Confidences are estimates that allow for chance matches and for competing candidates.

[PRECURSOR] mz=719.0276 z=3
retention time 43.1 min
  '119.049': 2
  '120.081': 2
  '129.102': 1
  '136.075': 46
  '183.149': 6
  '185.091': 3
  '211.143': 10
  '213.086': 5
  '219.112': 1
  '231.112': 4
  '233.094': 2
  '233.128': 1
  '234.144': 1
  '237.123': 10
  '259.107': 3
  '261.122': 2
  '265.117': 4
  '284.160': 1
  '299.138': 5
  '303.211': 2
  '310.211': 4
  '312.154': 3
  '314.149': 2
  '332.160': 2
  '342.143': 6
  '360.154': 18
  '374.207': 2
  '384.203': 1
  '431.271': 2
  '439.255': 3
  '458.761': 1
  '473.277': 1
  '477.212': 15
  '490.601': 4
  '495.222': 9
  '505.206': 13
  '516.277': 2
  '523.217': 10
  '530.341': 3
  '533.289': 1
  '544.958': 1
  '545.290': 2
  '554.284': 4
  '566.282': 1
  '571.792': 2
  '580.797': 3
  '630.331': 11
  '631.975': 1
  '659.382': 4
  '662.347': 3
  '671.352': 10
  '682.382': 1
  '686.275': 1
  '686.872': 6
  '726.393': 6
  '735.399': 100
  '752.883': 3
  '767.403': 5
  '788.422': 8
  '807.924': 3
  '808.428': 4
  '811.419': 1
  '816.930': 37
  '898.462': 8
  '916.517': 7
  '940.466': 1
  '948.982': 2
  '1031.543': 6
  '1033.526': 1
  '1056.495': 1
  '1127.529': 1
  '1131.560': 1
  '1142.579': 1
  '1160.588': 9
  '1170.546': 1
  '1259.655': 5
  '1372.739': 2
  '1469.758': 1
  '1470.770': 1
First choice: [-17.0265]-QFTYYPLVEDKEEVQRK
Estimated confidence: 99%
Precursor error: -1.1 ppm | Species: Homo sapiens
Interpreted peaks: 303.211 -> y2, 431.271 -> y3, 530.341 -> y4, 659.382 -> y5, 788.422 -> y6, 916.517 -> y7, 458.761 -> y7++, 1031.543 -> y8, 516.277 -> y8++, 1160.588 -> y9, 580.797 -> y9++, 1259.655 -> y10, 630.331 -> y10++, 1372.739 -> y11, 686.872 -> y11++, 735.399 -> y12++, 816.930 -> y13++, 898.462 -> y14++, 948.982 -> y15++, 259.107 -> b2, 360.154 -> b3, 523.217 -> b4, 686.275 -> b5, 129.102 -> y1-H2O, 1142.579 -> y9-H2O, 571.792 -> y9-H2O++, 726.393 -> y12-H2O++, 807.924 -> y13-H2O++, 940.466 -> y15-NH3++, 342.143 -> b3-H2O, 505.206 -> b4-H2O, 231.112 -> a2, 332.160 -> a3, 495.222 -> a4, 183.149 -> internal PL-CO, 211.143 -> internal PL, 233.128 -> internal YP-CO, 237.123 -> internal TY-CO, 261.122 -> internal YP, 265.117 -> internal TY, 310.211 -> internal PLV, 374.207 -> internal YPL, 439.255 -> internal PLVE, 473.277 -> internal YPLV, 554.284 -> internal PLVED, 120.081 -> F immonium, 136.075 -> Y immonium, 808.428 -> y13-H2O++ isotope

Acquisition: Sample origin: Homo sapiens. The peptides result from digestion with trypsin. Which fragmentation method? HCD.